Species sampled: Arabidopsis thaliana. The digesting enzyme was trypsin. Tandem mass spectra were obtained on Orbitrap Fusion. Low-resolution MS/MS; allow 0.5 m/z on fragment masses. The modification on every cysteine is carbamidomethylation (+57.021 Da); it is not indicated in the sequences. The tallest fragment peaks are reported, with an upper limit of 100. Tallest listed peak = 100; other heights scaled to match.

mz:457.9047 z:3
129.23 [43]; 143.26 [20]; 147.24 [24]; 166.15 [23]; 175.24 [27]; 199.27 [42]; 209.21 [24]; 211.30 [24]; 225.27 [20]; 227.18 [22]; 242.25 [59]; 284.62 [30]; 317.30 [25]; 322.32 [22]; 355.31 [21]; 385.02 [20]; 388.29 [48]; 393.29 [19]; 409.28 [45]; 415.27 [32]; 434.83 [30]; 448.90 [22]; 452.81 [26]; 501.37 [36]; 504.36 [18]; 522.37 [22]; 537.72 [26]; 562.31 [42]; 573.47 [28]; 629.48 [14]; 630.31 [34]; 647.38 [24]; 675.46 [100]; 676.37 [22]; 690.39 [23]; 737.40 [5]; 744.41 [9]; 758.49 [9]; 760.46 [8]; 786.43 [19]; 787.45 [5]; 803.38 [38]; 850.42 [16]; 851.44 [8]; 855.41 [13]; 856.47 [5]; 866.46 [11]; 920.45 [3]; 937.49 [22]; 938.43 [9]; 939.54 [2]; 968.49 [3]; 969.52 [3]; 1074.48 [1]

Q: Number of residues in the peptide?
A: The peptide has 12 residues.

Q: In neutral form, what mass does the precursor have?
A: 1370.692 Da; that is (m/z − 1.00728) times 3.

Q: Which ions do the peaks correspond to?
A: y1 +R at 175.24; y2 +F at 322.32; y3 +S at 409.28; y4 +L at 522.37; y7 +NDD at 866.46; y8 +A at 937.49; y9 +H at 1074.48; y9^2 at 537.72; y10^2 +A at 573.47; y11^2 +L at 630.31; b2 +LL at 227.18; b8 at 850.42; y4-18 at 504.36; y8-17 at 920.45; b2-18 at 209.21; a2 at 199.27; b8+i at 851.44; y8+i at 938.43

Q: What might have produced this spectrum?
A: LLAHANDDLSFR [0.99]

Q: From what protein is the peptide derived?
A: Uncharacterized protein (AN1_LOCUS1855, A0A654EBN1), residues 229 to 240; it is shared, with other genes numbering 2.

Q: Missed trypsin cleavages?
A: Zero.

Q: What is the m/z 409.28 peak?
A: Identity of m/z 409.28: y3 - the last 3 residues (SFR), charge 1+.

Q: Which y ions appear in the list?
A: y1, y2, y3, y4, y7, y8, y9, y10 and y11.